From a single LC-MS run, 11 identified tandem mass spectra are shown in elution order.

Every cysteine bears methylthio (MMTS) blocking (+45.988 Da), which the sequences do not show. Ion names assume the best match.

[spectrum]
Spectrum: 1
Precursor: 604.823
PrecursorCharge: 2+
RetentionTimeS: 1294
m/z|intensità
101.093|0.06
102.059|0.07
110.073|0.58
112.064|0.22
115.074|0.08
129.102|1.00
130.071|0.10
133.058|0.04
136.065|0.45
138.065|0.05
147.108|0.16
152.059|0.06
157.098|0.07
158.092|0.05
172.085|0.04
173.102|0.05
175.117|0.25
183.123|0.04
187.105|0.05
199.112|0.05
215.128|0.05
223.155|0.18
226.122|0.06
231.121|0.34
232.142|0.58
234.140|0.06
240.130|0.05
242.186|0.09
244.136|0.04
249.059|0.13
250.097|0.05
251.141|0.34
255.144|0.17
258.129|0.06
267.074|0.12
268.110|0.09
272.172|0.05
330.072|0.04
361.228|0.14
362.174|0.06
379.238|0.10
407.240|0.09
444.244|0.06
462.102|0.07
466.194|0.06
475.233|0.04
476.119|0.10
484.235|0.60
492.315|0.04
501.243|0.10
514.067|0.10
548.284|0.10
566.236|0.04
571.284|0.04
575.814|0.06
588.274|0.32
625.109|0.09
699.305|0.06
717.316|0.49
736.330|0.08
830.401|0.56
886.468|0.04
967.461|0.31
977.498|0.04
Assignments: 175.117 y1, 232.142 y2, 501.243 y5, 588.274 y6, 717.316 y7, 830.401 y8, 967.461 y9, 484.235 y9 2+, 548.284 y10 2+, 242.186 b2, 977.498 b9, 158.092 y1-NH3, 699.305 y7-H2O, 475.233 y9-H2O 2+, 110.073 immonium H
Sequence: IKHLESGPDGR, probability 0.99
PTMs: none; Calculated mass: 1207.6309 Da; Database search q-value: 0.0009

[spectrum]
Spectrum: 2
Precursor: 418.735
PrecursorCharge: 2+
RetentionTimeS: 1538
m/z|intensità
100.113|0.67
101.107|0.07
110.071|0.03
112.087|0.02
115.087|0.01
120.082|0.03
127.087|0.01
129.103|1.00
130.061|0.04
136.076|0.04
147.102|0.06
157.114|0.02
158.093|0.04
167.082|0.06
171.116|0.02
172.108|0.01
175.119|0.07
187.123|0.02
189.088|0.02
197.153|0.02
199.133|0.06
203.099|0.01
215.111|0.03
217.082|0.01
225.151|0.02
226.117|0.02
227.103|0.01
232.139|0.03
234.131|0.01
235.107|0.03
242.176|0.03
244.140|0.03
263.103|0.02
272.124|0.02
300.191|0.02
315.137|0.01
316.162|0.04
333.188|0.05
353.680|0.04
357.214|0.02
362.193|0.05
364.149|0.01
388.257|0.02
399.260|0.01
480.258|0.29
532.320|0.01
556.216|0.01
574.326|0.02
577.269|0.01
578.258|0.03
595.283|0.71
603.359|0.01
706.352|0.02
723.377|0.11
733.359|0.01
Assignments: 175.119 y1, 232.139 y2, 333.188 y3, 480.258 y4, 595.283 y5, 723.377 y6, 362.193 y6 2+, 357.214 b3, 158.093 y1-NH3, 316.162 y3-NH3, 577.269 y5-H2O, 578.258 y5-NH3, 706.352 y6-NH3, 353.680 y6-NH3 2+, 364.149 int DFT, 101.107 immonium K, 112.087 immonium R-NH3, 120.082 immonium F
Sequence: LKDFTGR, probability 0.99
PTMs: none; Calculated mass: 835.4552 Da; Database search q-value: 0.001

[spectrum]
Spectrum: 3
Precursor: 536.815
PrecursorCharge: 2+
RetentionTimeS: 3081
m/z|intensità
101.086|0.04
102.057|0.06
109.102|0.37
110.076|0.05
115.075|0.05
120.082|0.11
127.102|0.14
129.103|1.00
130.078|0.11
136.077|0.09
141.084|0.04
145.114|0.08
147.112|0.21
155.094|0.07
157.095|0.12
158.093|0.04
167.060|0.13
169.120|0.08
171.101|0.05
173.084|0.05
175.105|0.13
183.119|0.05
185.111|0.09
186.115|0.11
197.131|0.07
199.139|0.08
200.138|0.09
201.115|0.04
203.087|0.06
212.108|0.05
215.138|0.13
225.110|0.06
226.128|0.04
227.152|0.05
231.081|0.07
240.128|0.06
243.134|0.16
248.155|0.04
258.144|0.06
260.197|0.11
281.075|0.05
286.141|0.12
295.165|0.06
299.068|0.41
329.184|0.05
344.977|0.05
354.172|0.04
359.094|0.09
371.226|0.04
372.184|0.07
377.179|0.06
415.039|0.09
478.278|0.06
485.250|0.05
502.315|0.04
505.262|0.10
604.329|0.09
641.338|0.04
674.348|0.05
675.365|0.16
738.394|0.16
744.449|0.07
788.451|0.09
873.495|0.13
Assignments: 147.112 y1, 260.197 y2, 502.315 y4, 744.449 y6, 873.495 y7, 200.138 b2, 329.184 b3, 129.103 y1-H2O, 371.226 y3-H2O
Sequence: AKELELELK, probability 0.90
PTMs: none; Calculated mass: 1071.6176 Da; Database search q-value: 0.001
Probable co-eluting peptide: GDILAVGATEK, 2+, precursor 537.30. Ions: 286.141 b3, 505.262 y5, 604.329 y6, 675.365 y7, 788.451 y8

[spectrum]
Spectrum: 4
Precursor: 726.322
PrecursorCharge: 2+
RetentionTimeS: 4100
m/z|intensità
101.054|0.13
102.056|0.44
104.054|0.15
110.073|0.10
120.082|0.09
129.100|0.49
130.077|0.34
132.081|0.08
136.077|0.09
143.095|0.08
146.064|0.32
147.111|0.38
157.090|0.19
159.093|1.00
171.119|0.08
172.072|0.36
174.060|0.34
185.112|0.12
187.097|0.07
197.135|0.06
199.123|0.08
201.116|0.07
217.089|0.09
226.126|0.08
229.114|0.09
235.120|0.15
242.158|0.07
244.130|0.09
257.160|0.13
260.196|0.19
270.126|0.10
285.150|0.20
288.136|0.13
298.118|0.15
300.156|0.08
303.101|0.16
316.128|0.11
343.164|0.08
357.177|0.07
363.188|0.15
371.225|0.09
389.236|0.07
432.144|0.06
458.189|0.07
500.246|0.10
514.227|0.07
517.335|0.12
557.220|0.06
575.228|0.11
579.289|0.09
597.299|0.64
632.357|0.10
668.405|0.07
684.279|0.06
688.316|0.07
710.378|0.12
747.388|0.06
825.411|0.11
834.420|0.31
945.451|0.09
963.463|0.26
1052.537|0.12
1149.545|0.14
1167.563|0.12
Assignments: 147.111 y1, 260.196 y2, 389.236 y3, 517.335 y4, 632.357 y5, 747.388 y6, 834.420 y7, 963.463 y8, 1149.545 y9, 174.060 b1, 303.101 b2, 371.225 y3-H2O, 945.451 y8-H2O, 146.064 a1, 102.056 immonium E, 104.054 immonium M, 159.093 immonium W
Sequence: [Acetyl]-MEWESDDKELK, probability 0.99
PTMs: acetylation on the N-terminus; Calculated mass: 1450.6286 Da; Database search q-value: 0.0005

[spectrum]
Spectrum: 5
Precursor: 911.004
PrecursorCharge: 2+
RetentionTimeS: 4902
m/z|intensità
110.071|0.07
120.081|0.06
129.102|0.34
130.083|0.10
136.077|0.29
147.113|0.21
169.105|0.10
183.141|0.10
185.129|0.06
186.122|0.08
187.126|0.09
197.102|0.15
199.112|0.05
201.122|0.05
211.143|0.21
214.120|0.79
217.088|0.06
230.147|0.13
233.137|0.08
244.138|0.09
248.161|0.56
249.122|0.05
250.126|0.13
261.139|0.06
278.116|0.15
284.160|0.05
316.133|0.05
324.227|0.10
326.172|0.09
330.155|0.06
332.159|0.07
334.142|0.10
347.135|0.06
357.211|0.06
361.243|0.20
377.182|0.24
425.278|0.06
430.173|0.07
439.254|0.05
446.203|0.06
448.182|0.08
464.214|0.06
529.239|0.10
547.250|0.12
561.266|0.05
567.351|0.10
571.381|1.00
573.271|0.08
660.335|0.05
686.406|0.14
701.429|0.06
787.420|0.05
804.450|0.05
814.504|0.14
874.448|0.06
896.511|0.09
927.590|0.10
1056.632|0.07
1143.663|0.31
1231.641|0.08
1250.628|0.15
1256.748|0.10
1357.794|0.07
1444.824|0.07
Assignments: 147.113 y1, 248.161 y2, 361.243 y3, 571.381 y5, 686.406 y6, 814.504 y7, 927.590 y8, 1056.632 y9, 1143.663 y10, 1256.748 y11, 1357.794 y12, 1444.824 y13, 804.450 y14 2+, 214.120 b2, 377.182 b3, 464.214 b4, 1250.628 b11, 787.420 b14 2+, 129.102 y1-H2O, 230.147 y2-H2O, 446.203 b4-H2O, 547.250 b5-H2O, 660.335 b6-H2O, 186.122 a2, 201.122 int IS, 211.143 int PL, 278.116 int NY, 324.227 int PLI, 326.172 int DPL, 357.211 int IKD, 425.278 int PLIT, 439.254 int DPLI, 136.077 immonium Y
Sequence: VNYSTISEIKDPLITK, probability 0.99
PTMs: none; Calculated mass: 1819.9931 Da; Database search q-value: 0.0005

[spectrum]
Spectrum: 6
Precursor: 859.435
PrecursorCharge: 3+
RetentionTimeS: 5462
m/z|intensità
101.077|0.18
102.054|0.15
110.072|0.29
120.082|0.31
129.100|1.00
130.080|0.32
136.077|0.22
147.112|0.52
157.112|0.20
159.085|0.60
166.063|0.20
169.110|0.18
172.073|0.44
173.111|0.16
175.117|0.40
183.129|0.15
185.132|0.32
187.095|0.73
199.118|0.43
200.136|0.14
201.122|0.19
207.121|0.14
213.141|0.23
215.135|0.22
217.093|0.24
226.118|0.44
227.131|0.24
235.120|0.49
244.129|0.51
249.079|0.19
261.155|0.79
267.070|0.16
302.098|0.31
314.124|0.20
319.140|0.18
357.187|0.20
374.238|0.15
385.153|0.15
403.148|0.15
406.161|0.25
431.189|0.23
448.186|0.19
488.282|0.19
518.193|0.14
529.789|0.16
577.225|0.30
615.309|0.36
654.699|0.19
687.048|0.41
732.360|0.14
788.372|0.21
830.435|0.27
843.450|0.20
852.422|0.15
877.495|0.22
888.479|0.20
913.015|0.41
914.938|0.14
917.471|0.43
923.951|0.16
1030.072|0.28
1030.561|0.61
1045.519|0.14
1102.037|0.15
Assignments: 147.112 y1, 261.155 y2, 374.238 y3, 488.282 y4, 888.479 y8, 877.495 y16 2+, 913.015 y17 2+, 1030.072 y19 2+, 302.098 b3, 403.148 b4, 788.372 b15 2+, 923.951 b18 2+, 1102.037 b21 2+, 244.129 y2-NH3, 914.938 b18-H2O 2+, 102.054 immonium E, 110.072 immonium H
Sequence: DADTDPHAASRPVELIGTLENINK, probability 0.99
PTMs: none; Calculated mass: 2575.2878 Da; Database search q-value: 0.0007

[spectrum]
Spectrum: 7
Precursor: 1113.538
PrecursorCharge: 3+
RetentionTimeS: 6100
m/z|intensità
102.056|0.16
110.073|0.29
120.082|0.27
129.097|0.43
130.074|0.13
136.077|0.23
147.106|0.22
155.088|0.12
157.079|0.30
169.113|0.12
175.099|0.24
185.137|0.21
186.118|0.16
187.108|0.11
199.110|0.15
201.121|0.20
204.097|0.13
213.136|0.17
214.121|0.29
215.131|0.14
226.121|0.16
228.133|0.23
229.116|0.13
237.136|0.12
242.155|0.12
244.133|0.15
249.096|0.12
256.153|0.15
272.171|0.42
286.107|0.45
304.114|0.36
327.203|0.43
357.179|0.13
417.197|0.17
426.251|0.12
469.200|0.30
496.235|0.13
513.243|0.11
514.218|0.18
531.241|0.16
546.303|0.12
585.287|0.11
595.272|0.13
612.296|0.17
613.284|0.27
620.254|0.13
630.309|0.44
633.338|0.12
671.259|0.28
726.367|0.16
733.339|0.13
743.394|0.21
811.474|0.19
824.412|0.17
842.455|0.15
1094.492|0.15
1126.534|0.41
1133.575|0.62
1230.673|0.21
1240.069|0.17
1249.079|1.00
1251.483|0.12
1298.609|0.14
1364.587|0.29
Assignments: 546.303 y4, 633.338 y5, 1133.575 y9, 1249.079 y23 2+, 1298.609 y24 2+, 304.114 b3, 417.197 b4, 531.241 b5, 630.309 b6, 743.394 b7, 842.455 b8, 1240.069 y23-H2O 2+, 286.107 b3-H2O, 514.218 b5-NH3, 612.296 b6-H2O, 613.284 b6-NH3, 726.367 b7-NH3, 214.121 int NV, 228.133 int IN, 237.136 int HV, 327.203 int INV, 357.179 int EIN, 102.056 immonium E, 110.073 immonium H, 120.082 immonium F, 136.077 immonium Y
Sequence: SSEINVLVPGAGADSDWGEHALPQQFSHVYK, probability 0.90
PTMs: none; Calculated mass: 3337.6004 Da; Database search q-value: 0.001

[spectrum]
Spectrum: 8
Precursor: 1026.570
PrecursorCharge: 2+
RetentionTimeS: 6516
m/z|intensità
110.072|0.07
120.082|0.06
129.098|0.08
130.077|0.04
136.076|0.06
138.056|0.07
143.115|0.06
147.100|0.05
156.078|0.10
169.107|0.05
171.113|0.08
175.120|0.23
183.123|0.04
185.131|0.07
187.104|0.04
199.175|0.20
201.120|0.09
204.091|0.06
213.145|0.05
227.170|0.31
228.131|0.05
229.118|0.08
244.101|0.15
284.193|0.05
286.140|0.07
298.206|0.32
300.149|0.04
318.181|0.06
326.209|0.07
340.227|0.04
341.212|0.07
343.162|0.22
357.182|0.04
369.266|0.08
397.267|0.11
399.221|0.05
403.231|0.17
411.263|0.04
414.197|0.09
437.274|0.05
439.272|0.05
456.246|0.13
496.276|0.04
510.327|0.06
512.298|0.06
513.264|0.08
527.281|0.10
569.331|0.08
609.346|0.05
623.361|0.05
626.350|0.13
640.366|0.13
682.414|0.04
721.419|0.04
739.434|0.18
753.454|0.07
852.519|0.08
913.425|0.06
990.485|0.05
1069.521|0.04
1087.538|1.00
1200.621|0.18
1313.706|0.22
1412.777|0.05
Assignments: 175.120 y1, 403.231 y3, 990.485 y9, 1087.538 y10, 1200.621 y11, 1313.706 y12, 1412.777 y13, 640.366 b6, 739.434 b7, 852.519 b8, 1069.521 y10-H2O, 721.419 b7-H2O, 286.140 int AVD, 343.162 int VDQ, 399.221 int IAVD, 414.197 int AVDQ, 456.246 int DQVL
Sequence: LIAVDQVLLPGSVQTDIDR, probability 0.90
PTMs: none; Calculated mass: 2051.1263 Da; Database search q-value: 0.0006

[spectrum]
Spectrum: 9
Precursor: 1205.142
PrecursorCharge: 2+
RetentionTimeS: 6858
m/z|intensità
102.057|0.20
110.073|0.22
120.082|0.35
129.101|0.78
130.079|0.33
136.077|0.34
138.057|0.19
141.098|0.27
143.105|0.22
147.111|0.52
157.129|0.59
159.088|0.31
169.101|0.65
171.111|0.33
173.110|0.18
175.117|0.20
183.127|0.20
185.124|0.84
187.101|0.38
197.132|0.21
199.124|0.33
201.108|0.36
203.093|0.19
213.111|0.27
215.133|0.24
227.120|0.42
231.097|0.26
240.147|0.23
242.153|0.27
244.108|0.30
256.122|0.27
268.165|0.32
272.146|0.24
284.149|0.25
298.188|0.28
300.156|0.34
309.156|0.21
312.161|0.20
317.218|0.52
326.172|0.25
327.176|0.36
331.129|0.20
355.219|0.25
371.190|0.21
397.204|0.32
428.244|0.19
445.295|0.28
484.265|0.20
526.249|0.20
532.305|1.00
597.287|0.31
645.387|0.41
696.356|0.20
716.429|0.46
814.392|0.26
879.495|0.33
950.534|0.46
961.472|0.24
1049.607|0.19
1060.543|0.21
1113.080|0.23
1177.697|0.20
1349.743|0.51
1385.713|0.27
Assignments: 147.111 y1, 317.218 y3, 532.305 y5, 645.387 y6, 716.429 y7, 879.495 y8, 950.534 y9, 1049.607 y10, 1177.697 y11, 1349.743 y13, 1113.080 y21 2+, 814.392 b8, 961.472 b9, 1060.543 b10, 129.101 y1-H2O, 428.244 y4-NH3, 300.156 int LGE, 102.057 immonium E, 120.082 immonium F, 136.077 immonium Y
Sequence: AILGESNEFVGDKVAYALSQGLK, probability 0.99
PTMs: none; Calculated mass: 2408.2587 Da; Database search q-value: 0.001

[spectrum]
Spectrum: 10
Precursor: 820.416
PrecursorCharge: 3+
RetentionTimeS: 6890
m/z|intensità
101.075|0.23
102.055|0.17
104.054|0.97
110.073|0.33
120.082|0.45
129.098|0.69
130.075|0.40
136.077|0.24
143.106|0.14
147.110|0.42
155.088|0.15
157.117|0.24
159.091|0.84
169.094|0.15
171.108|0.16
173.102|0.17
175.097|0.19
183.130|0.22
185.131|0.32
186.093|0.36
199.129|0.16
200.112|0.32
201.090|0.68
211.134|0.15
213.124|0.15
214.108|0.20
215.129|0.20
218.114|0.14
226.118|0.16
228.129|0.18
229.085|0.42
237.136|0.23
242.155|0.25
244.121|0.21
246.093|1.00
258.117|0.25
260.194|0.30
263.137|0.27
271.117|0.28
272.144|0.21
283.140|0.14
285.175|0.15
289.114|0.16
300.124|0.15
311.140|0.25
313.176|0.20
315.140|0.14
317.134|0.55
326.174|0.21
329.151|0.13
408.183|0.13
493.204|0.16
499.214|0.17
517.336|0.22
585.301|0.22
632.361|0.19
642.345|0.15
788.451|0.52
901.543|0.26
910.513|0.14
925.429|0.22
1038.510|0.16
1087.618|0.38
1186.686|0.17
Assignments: 147.110 y1, 260.194 y2, 517.336 y4, 632.361 y5, 788.451 y7, 901.543 y8, 1087.618 y9, 1186.686 y10, 246.093 b2, 925.429 b10-H2O, 102.055 immonium E, 104.054 immonium M, 159.091 immonium W
Sequence: MNAEGAALQGSGWVWLGVDKELK, probability 0.90
PTMs: none; Calculated mass: 2458.2315 Da; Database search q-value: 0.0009

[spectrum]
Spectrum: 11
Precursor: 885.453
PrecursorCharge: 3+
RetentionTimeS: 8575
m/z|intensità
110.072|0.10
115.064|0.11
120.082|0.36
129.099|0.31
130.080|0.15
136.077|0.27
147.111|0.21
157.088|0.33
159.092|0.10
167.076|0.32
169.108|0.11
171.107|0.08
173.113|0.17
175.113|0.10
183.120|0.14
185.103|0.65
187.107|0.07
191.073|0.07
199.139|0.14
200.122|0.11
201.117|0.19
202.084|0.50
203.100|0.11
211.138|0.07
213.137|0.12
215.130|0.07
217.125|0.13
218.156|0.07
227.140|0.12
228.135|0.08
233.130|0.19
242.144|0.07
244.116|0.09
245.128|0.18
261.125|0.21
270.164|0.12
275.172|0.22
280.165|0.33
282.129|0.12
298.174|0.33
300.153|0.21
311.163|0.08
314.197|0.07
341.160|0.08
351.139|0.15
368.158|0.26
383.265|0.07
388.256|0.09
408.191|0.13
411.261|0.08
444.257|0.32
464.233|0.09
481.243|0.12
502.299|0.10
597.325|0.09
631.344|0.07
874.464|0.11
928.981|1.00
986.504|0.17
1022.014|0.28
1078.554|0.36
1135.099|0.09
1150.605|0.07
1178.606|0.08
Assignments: 147.111 y1, 275.172 y3, 388.256 y4, 502.299 y5, 631.344 y6, 1178.606 y10, 928.981 y16 2+, 986.504 y17 2+, 1022.014 y18 2+, 1078.554 y19 2+, 1135.099 y20 2+, 202.084 b2, 368.158 b4-H2O, 481.243 b5-H2O, 300.153 int LAD, 411.261 int PSIL, 597.325 int PSILAD, 120.082 immonium F, 136.077 immonium Y
Sequence: SNPSILADPSLSFFRDYIENLGAK, probability 0.99
PTMs: none; Calculated mass: 2653.3388 Da; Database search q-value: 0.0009

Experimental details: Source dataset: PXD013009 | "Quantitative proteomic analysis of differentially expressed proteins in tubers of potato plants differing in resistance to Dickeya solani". Derived from Solanum tuberosum. The proteins had been digested by trypsin. Acquired on Q Exactive.